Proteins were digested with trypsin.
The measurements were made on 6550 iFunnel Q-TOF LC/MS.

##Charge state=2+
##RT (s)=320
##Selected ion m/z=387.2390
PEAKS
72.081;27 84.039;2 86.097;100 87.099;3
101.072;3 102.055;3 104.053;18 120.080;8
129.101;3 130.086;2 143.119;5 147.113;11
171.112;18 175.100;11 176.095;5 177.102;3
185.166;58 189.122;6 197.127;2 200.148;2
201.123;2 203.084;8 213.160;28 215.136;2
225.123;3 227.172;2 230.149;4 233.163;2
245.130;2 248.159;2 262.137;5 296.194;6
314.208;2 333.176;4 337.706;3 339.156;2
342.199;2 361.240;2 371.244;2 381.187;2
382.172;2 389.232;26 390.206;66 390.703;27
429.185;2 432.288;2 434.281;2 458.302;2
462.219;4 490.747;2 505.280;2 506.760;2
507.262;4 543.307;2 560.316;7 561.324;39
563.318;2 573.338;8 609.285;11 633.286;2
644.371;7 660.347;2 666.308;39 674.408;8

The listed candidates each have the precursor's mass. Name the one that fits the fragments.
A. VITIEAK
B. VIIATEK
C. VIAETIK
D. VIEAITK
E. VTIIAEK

Select D (VIEAITK). Series b and y, matched ions: 6 for A, 5 for B, 6 for C, 9 for D and 5 for E.

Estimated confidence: highly likely
Annotation: imm(V) 72.081, imm(L/I) 86.097, imm(L/I) 13C 87.099, imm(E) 102.055, y1-H2O 129.101, y1-NH3 130.086, y1 147.113, a2 185.166, b2 213.160, y2-H2O 230.149, y2 248.159, a3 314.208, y6++ 337.706, b3 342.199, y3 361.240, y4 432.288, y5-H2O 543.307, y5 561.324, y6 674.408